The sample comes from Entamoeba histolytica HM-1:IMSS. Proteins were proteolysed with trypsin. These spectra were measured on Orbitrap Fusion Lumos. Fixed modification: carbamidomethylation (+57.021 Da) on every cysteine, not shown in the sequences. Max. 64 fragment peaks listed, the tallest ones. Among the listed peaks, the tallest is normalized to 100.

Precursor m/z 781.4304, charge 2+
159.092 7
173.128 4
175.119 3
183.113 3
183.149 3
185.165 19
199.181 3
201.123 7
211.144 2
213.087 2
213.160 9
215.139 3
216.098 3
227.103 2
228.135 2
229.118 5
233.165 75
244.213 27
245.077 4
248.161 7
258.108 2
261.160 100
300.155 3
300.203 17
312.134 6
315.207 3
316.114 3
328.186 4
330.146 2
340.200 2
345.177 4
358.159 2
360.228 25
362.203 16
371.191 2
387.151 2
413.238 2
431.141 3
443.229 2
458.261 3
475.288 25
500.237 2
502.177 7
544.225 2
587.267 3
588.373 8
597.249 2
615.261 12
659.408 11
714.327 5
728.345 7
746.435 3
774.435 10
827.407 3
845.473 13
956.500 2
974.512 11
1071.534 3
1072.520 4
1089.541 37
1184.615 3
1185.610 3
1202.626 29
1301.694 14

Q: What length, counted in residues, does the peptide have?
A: Length: 14 residues.

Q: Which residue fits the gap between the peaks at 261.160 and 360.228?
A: Gap of 99.068 observed, consistent with residue mass 99.068 for valine (V).

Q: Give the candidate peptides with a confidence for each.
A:
1. FLVIDEADAILNTK: 99%

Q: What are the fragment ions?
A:
185.165: LV-CO internal
201.123: ID-CO internal
213.160: LV internal
216.098: NT internal
228.135: LN internal
229.118: ID internal
233.165: a(2)
245.077: DE internal
248.161: y(2)
258.108: ADA internal
261.160: b(2)
300.155: DAI internal
316.114: DEA internal
328.186: VID internal
345.177: y(3)-NH3
358.159: IDE internal
360.228: b(3)
362.203: y(3)
371.191: ADAI internal
387.151: EADA internal
413.238: DAIL internal
431.141: DEAD internal
458.261: y(4)-NH3
475.288: y(4)
588.373: y(5)
659.408: y(6)
774.435: y(7)
845.473: y(8)
956.500: y(9)-H2O
974.512: y(9)
1071.534: y(10)-H2O
1072.520: y(10)-NH3
1089.541: y(10)
1184.615: y(11)-H2O
1185.610: y(11)-NH3
1202.626: y(11)
1301.694: y(12)

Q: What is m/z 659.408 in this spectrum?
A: m/z 659.408 is labelled y(6), which refers to the last 6 residues (AILNTK), charge 1+.

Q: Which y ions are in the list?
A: y2, y3, y4, y5, y6, y7, y8, y9, y10, y11 and y12.

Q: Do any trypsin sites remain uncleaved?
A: Zero missed sites.